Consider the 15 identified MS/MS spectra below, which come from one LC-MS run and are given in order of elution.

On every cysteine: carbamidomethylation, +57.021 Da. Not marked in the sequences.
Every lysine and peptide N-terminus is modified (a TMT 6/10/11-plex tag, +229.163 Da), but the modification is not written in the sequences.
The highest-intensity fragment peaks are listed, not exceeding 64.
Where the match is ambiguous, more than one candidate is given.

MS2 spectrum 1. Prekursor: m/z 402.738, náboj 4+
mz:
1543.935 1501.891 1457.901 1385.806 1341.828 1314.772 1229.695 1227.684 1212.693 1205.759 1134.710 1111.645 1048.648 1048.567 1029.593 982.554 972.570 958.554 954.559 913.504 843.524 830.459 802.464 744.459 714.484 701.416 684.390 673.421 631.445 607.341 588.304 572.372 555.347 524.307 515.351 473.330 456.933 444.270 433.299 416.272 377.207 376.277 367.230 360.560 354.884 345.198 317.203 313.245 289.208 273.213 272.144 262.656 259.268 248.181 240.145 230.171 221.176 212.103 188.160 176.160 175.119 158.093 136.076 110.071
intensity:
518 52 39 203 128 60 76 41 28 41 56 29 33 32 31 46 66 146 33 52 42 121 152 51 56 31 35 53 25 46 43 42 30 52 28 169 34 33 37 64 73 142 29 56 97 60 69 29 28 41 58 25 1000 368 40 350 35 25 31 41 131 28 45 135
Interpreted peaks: y1-NH3 158.093, y1 175.119, whole tag 230.171, a1 289.208, b1 317.203, b2 416.272, y2-NH3 515.351, b3-NH3 555.347, b3 572.372, y3 631.445, a4 673.421, b4-NH3 684.390, b4 701.416, y4-CH4SO 714.484, a5 802.464, b5 830.459, y5-CH4SO 843.524, y6-CH4SO 972.570
Ranking:
#1 SVREEM(ox)VKR: 90%
Monoisotopic mass: 1606.9231 Da
Protein's organism: Bacillus subtilis
Order not shown by the fragments: V7-K8

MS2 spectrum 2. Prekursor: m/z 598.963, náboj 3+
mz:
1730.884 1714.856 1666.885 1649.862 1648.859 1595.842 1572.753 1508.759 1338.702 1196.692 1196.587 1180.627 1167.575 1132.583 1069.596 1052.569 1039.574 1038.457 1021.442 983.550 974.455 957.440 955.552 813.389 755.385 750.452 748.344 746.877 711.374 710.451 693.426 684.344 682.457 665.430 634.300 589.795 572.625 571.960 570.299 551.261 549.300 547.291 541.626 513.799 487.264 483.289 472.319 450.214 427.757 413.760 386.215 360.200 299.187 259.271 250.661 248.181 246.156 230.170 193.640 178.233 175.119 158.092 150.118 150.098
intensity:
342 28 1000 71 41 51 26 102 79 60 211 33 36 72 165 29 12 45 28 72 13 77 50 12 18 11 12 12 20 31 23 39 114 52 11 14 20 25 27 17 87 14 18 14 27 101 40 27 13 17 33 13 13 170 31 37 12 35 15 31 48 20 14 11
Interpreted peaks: y1-NH3 158.092, y1 175.119, b1^2 193.640, whole tag 230.170, y2 246.156, b2^2 250.661, b3^2 299.187, y4-CH4SO 386.215, b6^2 427.757, y4 450.214, a2 472.319, b2-NH3 483.289, y5-CH4SO 487.264, b8^2 549.300, y5 551.261, y6-CH4SO 634.300, a4 682.457, b4-NH3 693.426, b4 710.451, y7-CH4SO 748.344, b5-NH3 750.452, a7 955.552, b7 983.550, y10-CH4SO 1021.442, b9-CH4SO 1180.627, b11-CH4SO 1338.702
Ranking:
#1 RNPIGSENM(ox)TGM(ox)AR: 90%
Monoisotopic mass: 1793.8715 Da
Protein's organism: Bacillus subtilis
Order not shown by the fragments: G5-S6, G11-M12

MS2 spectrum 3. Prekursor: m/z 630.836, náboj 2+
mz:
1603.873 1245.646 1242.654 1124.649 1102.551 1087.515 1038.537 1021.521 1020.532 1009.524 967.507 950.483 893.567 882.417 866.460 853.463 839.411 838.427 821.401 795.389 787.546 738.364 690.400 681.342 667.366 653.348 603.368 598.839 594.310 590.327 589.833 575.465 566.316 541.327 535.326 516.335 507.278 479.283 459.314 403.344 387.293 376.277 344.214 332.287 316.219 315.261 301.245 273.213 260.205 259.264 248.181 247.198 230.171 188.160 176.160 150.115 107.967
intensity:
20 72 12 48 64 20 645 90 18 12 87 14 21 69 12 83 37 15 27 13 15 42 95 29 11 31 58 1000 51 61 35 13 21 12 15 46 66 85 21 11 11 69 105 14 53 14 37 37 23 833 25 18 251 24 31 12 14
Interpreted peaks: whole tag 230.171, a1 316.219, b1 344.214, y1 376.277, y2-CH4SO 459.314, a2 479.283, b2 507.278, y3-CH4SO 516.335, a3 566.316, b3 594.310, precursor-CH4SO^2 598.839, y4-CH4SO 603.368, a4 653.348, y4 667.366, b4 681.342, y5-CH4SO 690.400, b5 738.364, b6-CH4SO 821.401, y6-CH4SO 853.463
Ranking:
#1 NYSSGM(ox)K: 90%
Monoisotopic mass: 1259.6586 Da
Protein's organism: Bacillus subtilis
Order not shown by the fragments: none

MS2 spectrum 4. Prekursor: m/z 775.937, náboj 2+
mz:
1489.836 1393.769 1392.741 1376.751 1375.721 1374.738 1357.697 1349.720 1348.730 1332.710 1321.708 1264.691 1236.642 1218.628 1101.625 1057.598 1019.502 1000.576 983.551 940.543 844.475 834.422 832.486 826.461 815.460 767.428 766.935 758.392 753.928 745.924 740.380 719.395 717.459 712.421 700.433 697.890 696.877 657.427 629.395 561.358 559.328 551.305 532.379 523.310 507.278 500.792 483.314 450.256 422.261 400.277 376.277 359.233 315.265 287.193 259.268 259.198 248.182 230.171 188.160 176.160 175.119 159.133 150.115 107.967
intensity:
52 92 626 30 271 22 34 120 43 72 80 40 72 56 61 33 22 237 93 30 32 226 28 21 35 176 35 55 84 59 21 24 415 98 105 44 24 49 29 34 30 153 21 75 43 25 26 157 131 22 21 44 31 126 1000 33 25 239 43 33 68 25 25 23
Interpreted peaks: y1 175.119, whole tag 230.171, a1 259.198, b1 287.193, a2 422.261, b2 450.256, y7^2 500.792, a3 523.310, y2 532.379, b3 551.305, y3-NH3 629.395, y4-NH3 700.433, y4 717.459, b5 719.395, precursor-H2O^2 766.935, precursor-NH3^2 767.428, y5-NH3 815.460, internal PADANK 826.461, y5 832.486, b6 834.422, y7-NH3 983.551, y7 1000.576, b8 1019.502, y8 1101.625, y9 1264.691, b9 1376.751
Ranking:
#1 GYTPADANKR: 99%
Monoisotopic mass: 1549.8618 Da
Protein's organism: Bacillus subtilis
Order not shown by the fragments: P4-A5, A7-N8

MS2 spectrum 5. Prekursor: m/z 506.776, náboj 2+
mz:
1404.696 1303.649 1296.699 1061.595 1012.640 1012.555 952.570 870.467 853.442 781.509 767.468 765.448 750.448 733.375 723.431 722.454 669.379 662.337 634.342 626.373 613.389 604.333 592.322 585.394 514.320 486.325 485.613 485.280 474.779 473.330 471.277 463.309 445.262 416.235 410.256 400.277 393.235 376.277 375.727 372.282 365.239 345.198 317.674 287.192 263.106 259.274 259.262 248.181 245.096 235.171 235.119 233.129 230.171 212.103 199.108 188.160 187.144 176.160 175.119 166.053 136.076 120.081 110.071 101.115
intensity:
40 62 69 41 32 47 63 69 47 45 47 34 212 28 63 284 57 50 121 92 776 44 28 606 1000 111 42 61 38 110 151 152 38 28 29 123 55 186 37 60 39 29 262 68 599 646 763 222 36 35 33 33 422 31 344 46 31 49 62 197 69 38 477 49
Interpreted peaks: imm F 120.081, y1 175.119, whole tag 230.171, b1 287.192, precursor-CH4SO^2 474.779, b4 604.333
Ranking:
#1 GGM(ox)LSFR: 90%
Monoisotopic mass: 1011.5374 Da
Protein's organism: Bacillus subtilis
Order not shown by the fragments: G2-L4, S5-F6

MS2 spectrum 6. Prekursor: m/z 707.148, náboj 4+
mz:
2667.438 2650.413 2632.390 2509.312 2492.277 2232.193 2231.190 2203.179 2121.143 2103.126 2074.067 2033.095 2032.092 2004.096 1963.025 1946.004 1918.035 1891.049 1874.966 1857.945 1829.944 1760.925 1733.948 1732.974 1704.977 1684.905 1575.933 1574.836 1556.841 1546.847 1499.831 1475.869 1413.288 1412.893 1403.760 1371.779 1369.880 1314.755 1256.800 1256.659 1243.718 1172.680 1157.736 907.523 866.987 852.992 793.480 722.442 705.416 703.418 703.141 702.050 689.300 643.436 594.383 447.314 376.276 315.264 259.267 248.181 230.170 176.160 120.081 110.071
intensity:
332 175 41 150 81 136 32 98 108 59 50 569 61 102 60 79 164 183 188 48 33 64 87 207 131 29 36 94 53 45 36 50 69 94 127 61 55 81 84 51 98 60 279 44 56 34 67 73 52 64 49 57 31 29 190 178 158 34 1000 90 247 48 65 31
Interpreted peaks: imm F 120.081, whole tag 230.170, y1 376.276, y2 447.314, y3 594.383, b12^3 702.050, y4-NH3 705.416, y4 722.442, y5 793.480, b9^2 866.987, y6 907.523, precursor^2 1413.288, b7 1475.869, a9 1704.977, b9 1732.974, b11 2033.095, b13 2232.193
Ranking:
#1 ESGEKKEQEWNAQFAK: 99%
Monoisotopic mass: 2824.5531 Da
Protein's organism: Bacillus subtilis
Order not shown by the fragments: E1-E7, Q8-E9

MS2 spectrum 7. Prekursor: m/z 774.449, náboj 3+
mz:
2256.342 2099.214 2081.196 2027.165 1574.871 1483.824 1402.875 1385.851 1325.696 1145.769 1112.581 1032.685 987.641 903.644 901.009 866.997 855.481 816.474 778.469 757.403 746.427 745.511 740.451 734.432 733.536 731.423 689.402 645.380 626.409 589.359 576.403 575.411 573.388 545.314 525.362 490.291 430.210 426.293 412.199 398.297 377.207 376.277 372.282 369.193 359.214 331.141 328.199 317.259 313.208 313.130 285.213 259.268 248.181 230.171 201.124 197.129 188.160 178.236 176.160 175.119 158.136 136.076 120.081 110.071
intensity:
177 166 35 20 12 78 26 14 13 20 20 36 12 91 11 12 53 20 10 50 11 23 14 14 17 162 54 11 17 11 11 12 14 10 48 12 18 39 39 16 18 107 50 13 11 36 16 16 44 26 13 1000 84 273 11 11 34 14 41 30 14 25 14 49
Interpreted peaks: whole tag 230.171, y1 376.277, b1 377.207, b2-CH4SO 426.293, b2 490.291, b3-CH4SO 525.362, y6^2 573.388, b3 589.359, b4-CH4SO 626.409, y2 733.536, b5-CH4SO 740.451, y10^2 816.474, b6-CH4SO 855.481, y11^2 866.997, y4 903.644, y5 1032.685, b8-CH4SO 1112.581, y6 1145.769, y8-NH3 1385.851, y8 1402.875
Ranking:
#1 M(ox)IVTNDQELEGLKK: 90%
Monoisotopic mass: 2320.3281 Da
Protein's organism: Bacillus subtilis
Order not shown by the fragments: N5-D6, Q7-E8, G11-L12

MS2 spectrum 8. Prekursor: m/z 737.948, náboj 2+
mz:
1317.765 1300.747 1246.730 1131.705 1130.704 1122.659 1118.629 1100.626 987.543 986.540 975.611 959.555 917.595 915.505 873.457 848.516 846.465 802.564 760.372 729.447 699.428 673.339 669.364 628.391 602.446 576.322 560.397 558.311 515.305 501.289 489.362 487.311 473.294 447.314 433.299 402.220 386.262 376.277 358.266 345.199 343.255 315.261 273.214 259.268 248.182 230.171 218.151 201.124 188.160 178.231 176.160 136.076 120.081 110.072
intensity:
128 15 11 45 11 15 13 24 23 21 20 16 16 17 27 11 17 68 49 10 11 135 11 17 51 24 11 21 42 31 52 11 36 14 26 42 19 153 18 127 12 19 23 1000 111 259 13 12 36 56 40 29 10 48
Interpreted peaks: whole tag 230.171, a2 358.266, y1 376.277, b2 386.262, y2 447.314, a3 487.311, b3 515.305, y3 560.397, b4 628.391, b5 699.428, b7 915.505
Ranking:
#1 GVELASELAK: 90%
Monoisotopic mass: 1473.8808 Da
Protein's organism: Bacillus subtilis
Order not shown by the fragments: G1-V2, S6-E7

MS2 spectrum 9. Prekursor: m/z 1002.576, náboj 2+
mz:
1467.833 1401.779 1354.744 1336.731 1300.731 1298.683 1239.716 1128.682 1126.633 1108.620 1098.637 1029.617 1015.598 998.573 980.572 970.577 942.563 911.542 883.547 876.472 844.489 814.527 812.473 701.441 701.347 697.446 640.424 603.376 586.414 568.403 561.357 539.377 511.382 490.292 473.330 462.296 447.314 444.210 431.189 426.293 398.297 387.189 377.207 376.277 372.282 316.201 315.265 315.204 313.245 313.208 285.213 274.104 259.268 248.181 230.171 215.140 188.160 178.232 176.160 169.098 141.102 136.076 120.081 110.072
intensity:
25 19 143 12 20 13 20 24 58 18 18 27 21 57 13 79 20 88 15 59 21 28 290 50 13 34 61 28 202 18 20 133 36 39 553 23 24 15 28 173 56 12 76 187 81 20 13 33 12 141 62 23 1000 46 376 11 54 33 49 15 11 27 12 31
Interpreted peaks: whole tag 230.171, internal TGD 274.104, y1 376.277, b1 377.207, internal ITGD 387.189, b2-CH4SO 426.293, internal SQID 444.210, a2 462.296, y2 473.330, b2 490.292, b3-CH4SO 539.377, y3-H2O 568.403, y3 586.414, b3 603.376, b4-CH4SO 640.424, b5-CH4SO 697.446, y4 701.441, b6-CH4SO 812.473, y5 814.527, b6 876.472, b7-CH4SO 911.542, precursor-CH4SO^2 970.577, b8-CH4SO 998.573, y7 1029.617, b9-CH4SO 1126.633, y8 1128.682, b10-CH4SO 1239.716, y10 1300.731, b11-CH4SO 1354.744, y11 1401.779, b12-CH4SO 1467.833
Ranking:
#1 M(ox)IITGDVSQIDLPK: 99%
Monoisotopic mass: 2003.1379 Da
Protein's organism: Bacillus subtilis
Order not shown by the fragments: G5-D6, S8-Q9

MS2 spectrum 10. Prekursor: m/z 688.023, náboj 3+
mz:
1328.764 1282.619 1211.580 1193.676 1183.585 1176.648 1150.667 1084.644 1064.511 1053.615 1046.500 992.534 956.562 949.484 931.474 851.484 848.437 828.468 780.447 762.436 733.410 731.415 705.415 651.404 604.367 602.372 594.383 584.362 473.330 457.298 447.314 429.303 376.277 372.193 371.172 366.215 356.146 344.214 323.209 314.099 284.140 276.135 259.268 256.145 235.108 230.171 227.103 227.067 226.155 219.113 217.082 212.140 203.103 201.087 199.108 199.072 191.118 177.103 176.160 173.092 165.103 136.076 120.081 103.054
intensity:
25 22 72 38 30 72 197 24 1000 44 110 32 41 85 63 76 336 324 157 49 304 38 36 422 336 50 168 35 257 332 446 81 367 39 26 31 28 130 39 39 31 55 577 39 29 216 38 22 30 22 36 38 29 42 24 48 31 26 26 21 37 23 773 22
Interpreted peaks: imm F 120.081, internal AE-CO 173.092, internal FA-CO 191.118, internal DT-H2O 199.072, internal AE 201.087, internal DT 217.082, internal FA 219.113, whole tag 230.171, internal GFA 276.135, b1 344.214, y1 376.277, a2 429.303, y2 447.314, b2 457.298, y3 594.383, b3 604.367, y4 651.404, a4 705.415, b4 733.410, y5-H2O 762.436, y5 780.447, b5 848.437, y6 851.484, b6-H2O 931.474, b6 949.484, b7-H2O 1046.500, b7 1064.511, a8 1183.585, b8 1211.580, b9 1282.619
Ranking:
#1 NIFEDTDFAEGFAK: 99%
Monoisotopic mass: 2061.0461 Da
Protein's organism: Bacillus subtilis
Order not shown by the fragments: none

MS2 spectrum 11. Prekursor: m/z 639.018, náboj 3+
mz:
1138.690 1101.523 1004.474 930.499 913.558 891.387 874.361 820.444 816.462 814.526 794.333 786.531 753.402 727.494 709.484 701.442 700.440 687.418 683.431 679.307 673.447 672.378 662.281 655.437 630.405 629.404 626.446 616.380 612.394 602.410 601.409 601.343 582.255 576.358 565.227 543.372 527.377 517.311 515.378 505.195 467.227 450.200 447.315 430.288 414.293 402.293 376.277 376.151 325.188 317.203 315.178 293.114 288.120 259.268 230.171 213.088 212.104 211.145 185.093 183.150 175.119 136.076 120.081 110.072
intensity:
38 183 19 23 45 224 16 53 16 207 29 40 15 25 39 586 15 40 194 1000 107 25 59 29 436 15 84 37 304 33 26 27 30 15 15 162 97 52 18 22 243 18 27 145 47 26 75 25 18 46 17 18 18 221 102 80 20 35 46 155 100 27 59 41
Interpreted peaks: imm Y 136.076, y1 175.119, internal IP-CO 183.150, internal PD-CO 185.093, internal IP 211.145, internal PD 213.088, whole tag 230.171, internal YE 293.114, b1 317.203, internal PDY 376.151, a2 402.293, b2 430.288, y3-NH3 450.200, y3 467.227, internal PDYE 505.195, a3 515.378, b3 543.372, y4-NH3 565.227, y4 582.255, a4 602.410, b4-H2O 612.394, b4 630.405, y5-NH3 662.281, a5 673.447, y5 679.307, b5-H2O 683.431, b5 701.442, a6 786.531, y6 794.333, b6 814.526, y7-NH3 874.361, y7 891.387, y8 1004.474, y9 1101.523
Ranking:
#1 SLLSAIPLPDPDYER: 99%
Monoisotopic mass: 1914.0301 Da
Protein's organism: Bacillus subtilis
Order not shown by the fragments: Y13-E14

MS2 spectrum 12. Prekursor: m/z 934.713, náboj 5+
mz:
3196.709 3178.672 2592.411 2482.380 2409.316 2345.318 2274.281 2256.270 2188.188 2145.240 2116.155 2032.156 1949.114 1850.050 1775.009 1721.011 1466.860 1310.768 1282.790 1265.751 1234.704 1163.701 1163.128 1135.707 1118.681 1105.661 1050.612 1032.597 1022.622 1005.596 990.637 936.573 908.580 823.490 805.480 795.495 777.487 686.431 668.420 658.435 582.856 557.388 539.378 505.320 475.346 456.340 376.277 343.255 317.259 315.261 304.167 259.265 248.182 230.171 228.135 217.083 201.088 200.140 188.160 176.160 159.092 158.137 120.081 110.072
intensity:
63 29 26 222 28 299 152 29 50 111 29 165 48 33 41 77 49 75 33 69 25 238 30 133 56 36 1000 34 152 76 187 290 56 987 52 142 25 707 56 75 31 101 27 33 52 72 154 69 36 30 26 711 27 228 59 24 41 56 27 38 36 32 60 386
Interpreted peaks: imm H 110.072, imm F 120.081, internal LN-CO 200.140, internal EA 201.088, internal TD 217.083, internal LN 228.135, whole tag 230.171, internal FVG 304.167, a1 315.261, b1 343.255, y1 376.277, b2 456.340, y2 505.320, b3-H2O 539.378, b3 557.388, a4 658.435, b4-H2O 668.420, b4 686.431, a5 795.495, b5-H2O 805.480, b5 823.490, a6 908.580, b6 936.573, y4 990.637, a7 1022.622, b7-H2O 1032.597, b7 1050.612, y5 1105.661, a8 1135.707, b8 1163.701, y6 1234.704, b9 1310.768, b11 1466.860, y8 1721.011, y9 1850.050, y10 1949.114, y11-CH4SO 2032.156, y12-CH4SO 2145.240, y13-CH4SO 2274.281, y14-CH4SO 2345.318, y14 2409.316, y15-CH4SO 2482.380, y22-CH4SO 3196.709
Ranking:
#1 ILTEHLNIFVGLTDEAQHAEIM(ox)VEKEEDQKEK: 99%
Monoisotopic mass: 4668.5132 Da
Protein's organism: Bacillus subtilis
Order not shown by the fragments: V10-G11, L12-H18, A19-M22, K25-E26, Q29-K30

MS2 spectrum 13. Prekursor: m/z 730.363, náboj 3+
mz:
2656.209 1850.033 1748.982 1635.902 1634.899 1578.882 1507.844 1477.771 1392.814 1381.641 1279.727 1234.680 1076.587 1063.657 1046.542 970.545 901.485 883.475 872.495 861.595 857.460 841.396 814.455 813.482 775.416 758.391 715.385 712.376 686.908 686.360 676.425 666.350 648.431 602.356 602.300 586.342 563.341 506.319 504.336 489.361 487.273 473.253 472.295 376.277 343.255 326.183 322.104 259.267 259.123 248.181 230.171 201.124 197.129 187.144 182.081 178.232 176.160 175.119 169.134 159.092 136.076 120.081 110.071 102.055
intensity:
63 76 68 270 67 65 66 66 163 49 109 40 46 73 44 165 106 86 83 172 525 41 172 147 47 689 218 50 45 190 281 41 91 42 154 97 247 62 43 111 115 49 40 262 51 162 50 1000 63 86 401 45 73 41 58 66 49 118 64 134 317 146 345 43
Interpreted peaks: imm E 102.055, imm Y 136.076, imm W 159.092, y1 182.081, whole tag 230.171, b2 473.253, b3 602.300, b4 715.385, b5 814.455, b6-H2O 883.475, b6 901.485, b7-H2O 1046.542
Ranking:
#1 NEELVSYQQLM(ox)AGWIY: 90%
Monoisotopic mass: 2188.0713 Da
Protein's organism: Bacillus subtilis
Order not shown by the fragments: N1-E2, Y7-I15

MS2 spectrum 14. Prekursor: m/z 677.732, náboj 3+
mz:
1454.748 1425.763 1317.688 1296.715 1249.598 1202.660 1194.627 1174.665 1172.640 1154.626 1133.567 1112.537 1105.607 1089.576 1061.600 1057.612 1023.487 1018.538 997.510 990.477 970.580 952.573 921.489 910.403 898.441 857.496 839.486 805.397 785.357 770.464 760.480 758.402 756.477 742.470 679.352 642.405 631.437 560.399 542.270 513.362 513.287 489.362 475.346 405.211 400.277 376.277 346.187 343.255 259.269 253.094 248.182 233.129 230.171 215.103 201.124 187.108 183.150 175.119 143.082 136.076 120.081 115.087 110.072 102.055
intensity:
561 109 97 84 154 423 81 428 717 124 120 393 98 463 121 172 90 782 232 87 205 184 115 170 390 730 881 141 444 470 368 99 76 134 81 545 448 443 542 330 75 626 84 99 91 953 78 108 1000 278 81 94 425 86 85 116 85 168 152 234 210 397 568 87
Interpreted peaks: imm E 102.055, internal AA-CO 115.087, internal AA 143.082, internal DV-CO 187.108, internal SL 201.124, internal DV 215.103, whole tag 230.171, b1 343.255, y1 376.277, b2 400.277, y2 489.362, b3 513.362, y3 560.399, y4 631.437, b4 642.405, y5-H2O 742.470, y5 760.480, b5 770.464, b6-H2O 839.486, b6 857.496, b7-H2O 952.573, b7 970.580, b8 1057.612, y8 1061.600, b9-H2O 1154.626, b9 1172.640
Ranking:
#1 IGIEQSLSDVEAALK: 99%
Monoisotopic mass: 2030.1665 Da
Protein's organism: Bacillus subtilis
Order not shown by the fragments: none

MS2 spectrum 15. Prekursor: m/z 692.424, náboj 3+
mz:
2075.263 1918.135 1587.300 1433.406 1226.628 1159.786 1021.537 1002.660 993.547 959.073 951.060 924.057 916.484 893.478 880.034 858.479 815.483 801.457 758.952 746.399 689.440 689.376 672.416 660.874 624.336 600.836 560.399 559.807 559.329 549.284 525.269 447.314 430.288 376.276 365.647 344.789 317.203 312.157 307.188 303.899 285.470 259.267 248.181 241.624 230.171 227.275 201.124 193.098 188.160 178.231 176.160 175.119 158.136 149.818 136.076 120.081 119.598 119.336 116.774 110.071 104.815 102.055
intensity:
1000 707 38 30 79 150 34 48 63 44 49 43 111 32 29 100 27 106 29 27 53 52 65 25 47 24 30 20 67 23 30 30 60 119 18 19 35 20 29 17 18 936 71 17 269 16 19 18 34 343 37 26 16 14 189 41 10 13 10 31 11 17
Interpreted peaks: imm E 102.055, whole tag 230.171, b1 317.203, y1 376.276, b2 430.288, y2 447.314, y3 560.399, b4 672.416, y4 689.440, b5 801.457, y11^2 880.034, b6 916.484, y6 1159.786, precursor 2075.263
Ranking:
#1 SLLEEDKIELAK: 90%
Monoisotopic mass: 2074.2494 Da
Protein's organism: Bacillus subtilis
Order not shown by the fragments: L3-E4, K7-I8

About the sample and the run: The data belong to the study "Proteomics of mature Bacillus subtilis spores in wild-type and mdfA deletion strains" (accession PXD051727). Taxon: Bacillus subtilis PY79. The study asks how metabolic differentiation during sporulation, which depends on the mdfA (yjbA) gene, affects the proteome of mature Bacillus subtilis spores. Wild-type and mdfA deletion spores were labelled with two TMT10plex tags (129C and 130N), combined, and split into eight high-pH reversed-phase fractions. Conditions of this sample: strain: PY79; material: mature spores; extract: high pH reversed-phase peptide fraction; fraction: 4. The proteins had been digested by trypsin. Recorded on Orbitrap Fusion.